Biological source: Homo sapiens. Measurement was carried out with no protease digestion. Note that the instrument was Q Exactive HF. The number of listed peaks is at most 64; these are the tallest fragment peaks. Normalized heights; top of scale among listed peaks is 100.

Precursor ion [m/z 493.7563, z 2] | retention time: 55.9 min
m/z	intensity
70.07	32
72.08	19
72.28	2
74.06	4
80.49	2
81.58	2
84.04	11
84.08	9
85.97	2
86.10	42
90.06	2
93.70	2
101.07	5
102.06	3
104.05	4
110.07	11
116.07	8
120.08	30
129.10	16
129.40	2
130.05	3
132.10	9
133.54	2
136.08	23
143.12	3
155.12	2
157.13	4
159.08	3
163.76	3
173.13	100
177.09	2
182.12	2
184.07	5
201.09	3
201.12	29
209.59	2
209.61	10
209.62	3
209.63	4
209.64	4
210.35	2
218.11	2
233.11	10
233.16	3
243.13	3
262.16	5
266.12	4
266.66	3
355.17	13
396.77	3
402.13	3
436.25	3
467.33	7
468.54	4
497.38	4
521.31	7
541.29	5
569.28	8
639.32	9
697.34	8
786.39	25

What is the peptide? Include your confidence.
TVFGNLHQA (prob. 99%)

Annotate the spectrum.
90.06: y1 | 218.11: y2 | 355.17: y3 | 639.32: y6 | 786.39: y7 | 201.12: b2 | 201.09: y2-NH3 | 74.06: a1 | 173.13: a2 | 266.12: int HQ | 72.08: imm V | 84.04: imm Q-NH3 | 86.10: imm L/I | 101.07: imm Q | 110.07: imm H | 120.08: imm F

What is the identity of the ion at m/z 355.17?
Ion: y3. m/z: 355.17. Corresponds to the last 3 residues (HQA), charge 1+.